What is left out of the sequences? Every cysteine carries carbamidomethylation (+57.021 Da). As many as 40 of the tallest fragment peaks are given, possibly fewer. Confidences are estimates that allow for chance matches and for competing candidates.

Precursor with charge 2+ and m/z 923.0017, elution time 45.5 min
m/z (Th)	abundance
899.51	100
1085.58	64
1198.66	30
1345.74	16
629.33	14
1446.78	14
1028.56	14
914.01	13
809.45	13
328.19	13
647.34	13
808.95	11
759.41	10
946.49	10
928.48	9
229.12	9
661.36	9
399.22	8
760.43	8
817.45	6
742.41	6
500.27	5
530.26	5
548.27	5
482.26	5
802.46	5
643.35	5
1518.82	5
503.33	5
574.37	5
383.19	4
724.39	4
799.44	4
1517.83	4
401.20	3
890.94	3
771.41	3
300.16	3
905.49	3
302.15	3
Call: VEVATFLGEPPMASLRK (prob. 99%)
Modifications: none
Elemental formula: C83H137N21O24S
Calculated mass: 1843.9866 Da
Cleavages seen: 11 of 16
Neutral mass: 1843.989 Da
Marked peaks:
m/z 899.51: y8
m/z 1085.58: y10
m/z 1198.66: y11
m/z 1345.74: y12
m/z 629.33: b6-H2O
m/z 1446.78: y13
m/z 1028.56: y9
m/z 914.01: precursor-H2O++
m/z 809.45: y15++ isotope
m/z 328.19: b3
m/z 647.34: b6
m/z 808.95: y15++
m/z 759.41: y14++
m/z 946.49: b9
m/z 928.48: b9-H2O
m/z 229.12: b2
m/z 399.22: b4
m/z 760.43: b7
m/z 817.45: b8
m/z 742.41: b7-H2O
m/z 500.27: b5
m/z 482.26: b5-H2O
m/z 802.46: y7
m/z 1518.82: y14 isotope
m/z 503.33: y4
m/z 574.37: y5
m/z 799.44: b8-H2O
m/z 1517.83: y14
m/z 401.20: int EVAT
m/z 300.16: int EVA

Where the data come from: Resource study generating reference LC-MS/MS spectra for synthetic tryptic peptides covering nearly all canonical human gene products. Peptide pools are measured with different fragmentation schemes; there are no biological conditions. Recorded for this sample: run type: standard. These are HCD spectra. The sample consists of synthetic peptides.